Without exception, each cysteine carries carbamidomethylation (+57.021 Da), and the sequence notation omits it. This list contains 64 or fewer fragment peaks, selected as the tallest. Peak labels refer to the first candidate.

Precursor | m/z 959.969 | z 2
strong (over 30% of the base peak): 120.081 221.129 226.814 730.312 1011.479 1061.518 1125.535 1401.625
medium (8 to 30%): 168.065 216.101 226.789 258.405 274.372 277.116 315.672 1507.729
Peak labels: 730.312 [y6+]; 1011.479 [y9+]; 1125.535 [y10+]; 1401.625 [y12+]; 221.129 [a2+]; 277.116 [int FE]; 120.081 [imm(F)]
Candidates, best first:
  FTVGLFENPLADYSM[+15.9949]AK (probable)
Modifications: oxidation on M15
Bonds covered: 4 of 16
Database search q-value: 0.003
From protein: Lysosomal beta glucosidase-like (OLEA9_A012049, A0A8S0Q7I5)
Protein's organism: Olea europaea
Order taken from the database: F1-L5, F6-E7, P9-A11, D12-K17

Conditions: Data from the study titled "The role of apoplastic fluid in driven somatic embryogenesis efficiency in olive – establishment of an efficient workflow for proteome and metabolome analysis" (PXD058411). Taxon: Olea europaea subsp. europaea. Proteolytic enzyme: trypsin. Mass spectrometer used: Orbitrap Exploris 240.